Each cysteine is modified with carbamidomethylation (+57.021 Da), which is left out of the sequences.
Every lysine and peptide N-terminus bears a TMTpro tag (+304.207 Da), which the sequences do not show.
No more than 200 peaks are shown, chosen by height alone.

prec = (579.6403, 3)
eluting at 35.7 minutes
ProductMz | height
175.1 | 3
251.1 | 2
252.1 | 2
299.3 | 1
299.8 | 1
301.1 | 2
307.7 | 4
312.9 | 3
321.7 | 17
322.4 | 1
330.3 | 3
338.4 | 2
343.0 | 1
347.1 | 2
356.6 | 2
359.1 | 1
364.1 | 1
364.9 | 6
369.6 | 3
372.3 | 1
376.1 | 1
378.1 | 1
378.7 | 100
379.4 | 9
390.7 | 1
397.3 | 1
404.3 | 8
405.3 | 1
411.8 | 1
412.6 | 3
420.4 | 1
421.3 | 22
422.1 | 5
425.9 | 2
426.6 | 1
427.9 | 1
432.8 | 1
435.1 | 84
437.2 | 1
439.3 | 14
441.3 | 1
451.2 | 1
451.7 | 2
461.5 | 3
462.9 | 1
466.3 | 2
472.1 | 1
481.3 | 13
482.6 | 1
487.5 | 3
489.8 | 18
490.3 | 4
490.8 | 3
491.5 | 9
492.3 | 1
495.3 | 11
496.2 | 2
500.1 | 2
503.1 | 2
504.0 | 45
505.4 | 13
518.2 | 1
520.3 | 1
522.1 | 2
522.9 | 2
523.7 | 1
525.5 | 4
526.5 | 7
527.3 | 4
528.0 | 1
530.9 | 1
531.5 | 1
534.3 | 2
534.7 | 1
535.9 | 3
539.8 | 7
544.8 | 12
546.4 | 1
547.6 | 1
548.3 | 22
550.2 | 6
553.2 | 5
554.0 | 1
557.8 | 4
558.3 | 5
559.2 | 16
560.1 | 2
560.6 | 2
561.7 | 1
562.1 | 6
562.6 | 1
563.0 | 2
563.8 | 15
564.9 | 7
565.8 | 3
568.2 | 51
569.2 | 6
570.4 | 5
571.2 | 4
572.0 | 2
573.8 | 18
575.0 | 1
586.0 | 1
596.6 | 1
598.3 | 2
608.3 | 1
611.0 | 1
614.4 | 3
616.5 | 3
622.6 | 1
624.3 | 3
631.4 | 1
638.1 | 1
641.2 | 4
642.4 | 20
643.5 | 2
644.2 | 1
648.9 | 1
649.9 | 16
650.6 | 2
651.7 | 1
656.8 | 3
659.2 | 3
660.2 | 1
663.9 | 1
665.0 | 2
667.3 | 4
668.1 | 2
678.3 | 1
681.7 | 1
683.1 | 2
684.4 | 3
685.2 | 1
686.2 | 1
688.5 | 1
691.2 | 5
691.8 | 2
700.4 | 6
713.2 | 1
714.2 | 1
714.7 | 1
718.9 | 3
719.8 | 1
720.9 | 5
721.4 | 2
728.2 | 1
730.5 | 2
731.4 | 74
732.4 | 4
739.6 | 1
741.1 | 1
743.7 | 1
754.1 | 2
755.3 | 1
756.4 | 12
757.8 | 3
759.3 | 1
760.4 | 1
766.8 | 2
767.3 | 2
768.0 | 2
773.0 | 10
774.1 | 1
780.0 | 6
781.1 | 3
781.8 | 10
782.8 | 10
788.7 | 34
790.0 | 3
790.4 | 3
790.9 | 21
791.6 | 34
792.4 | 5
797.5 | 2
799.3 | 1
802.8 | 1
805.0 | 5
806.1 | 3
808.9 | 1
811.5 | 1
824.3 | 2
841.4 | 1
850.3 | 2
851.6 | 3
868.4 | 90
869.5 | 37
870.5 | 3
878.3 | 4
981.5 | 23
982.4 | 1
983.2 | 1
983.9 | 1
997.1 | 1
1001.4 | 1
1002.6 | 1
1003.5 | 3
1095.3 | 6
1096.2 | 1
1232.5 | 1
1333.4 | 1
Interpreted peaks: [(175.1, "y1"), (321.7, "b3^2"), (378.7, "b4^2"), (404.3, "b1"), (405.3, "b1 iso1"), (421.3, "y3-18"), (435.1, "y6^2 or b5^2"), (439.3, "y3"), (491.5, "y7^2"), (495.3, "b6-17^2 or b6-18^2"), (504.0, "b6^2"), (505.4, "b2"), (548.3, "y8^2"), (568.2, "y4"), (569.2, "y4 iso1"), (573.8, "parent-18^3"), (614.4, "a3"), (642.4, "b3"), (643.5, "b3 iso1"), (649.9, "b8^2"), (667.3, "y10^2"), (700.4, "b9^2"), (731.4, "y5"), (732.4, "y5 iso1"), (756.4, "b4"), (773.0, "b10-18^2"), (781.8, "b10^2"), (851.6, "b5-18"), (868.4, "y6"), (981.5, "y7"), (982.4, "y7 iso1")]
Possible peptides:
1) VTHNIHYETYR: 0.99
Formula: C72[13C]7H118N20[15N]2O22
Error: +1.4 ppm
Explained intensity: 55%
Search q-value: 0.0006
Protein match: Neuronal-specific septin-3 (Septin3, Q9Z1S5)
Location: 315-325
Observed mass: 1735.899 Da
Termini: one end was not made by the enzyme
Residues whose order the peaks leave open: none

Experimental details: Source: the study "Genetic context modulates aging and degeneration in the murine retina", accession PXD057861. The origin of the sample is Mus musculus. Experimental condition: material: retina; mixed conditions: nine mouse strains at 4, 12 and 18 months, both sexes, plus pooled carrier channel. Peptides were generated by digestion with trypsin. Instrument used: Orbitrap Eclipse. Fragmentation used: CID. The fragment scans are low resolution (about ±0.5 m/z).